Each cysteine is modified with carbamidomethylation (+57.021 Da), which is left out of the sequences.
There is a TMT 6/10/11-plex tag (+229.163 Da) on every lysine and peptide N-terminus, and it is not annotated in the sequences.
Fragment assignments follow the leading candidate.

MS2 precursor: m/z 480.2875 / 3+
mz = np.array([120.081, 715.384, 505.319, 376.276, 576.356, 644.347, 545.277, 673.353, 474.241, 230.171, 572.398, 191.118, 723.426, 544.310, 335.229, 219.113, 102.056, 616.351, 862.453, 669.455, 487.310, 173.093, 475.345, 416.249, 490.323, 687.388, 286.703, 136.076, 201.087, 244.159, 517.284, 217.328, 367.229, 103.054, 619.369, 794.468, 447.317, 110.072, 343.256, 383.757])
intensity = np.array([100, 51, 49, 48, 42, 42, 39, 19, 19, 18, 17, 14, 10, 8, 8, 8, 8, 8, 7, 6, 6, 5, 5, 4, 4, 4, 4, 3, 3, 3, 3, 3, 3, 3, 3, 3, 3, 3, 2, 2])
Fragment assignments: 376.276 (y1 +K); 475.345 (y2 +V); 572.398 (y3 +P); 286.703 (y3^2+); 669.455 (y4 +P); 335.229 (y4^2+); 383.757 (y5^2+ +P); 416.249 (b1 +W); 544.310 (b2 +Q); 673.353 (b3 +E); 102.056 (E immonium); 230.171 (cleaved tag)
Best hit: WQEPPPVK [99%]
Modified residues: only the fixed ones
Monoisotopic mass: 1437.8386 Da
Share of listed intensity explained: 25%
Backbone bonds with an ion: 7 of 7
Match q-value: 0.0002
Taxon: Rattus norvegicus
Apparently also in the isolation window: EDAVAFAEK (3+, m/z 479.94): 474.241 (b2); 505.319 (y2); 545.277 (b3); 576.356 (y3); 644.347 (b4); 715.384 (b5); 723.426 (y4); 862.453 (b6)

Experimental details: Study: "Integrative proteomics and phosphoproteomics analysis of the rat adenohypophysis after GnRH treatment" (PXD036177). The material is from Rattus norvegicus. The sample: material: adenohypophysis; multiplexed conditions: negative control and GnRH (gonadorelin) treated. The digestion used trypsin. Instrument: Q Exactive HF; fragmentation: HCD.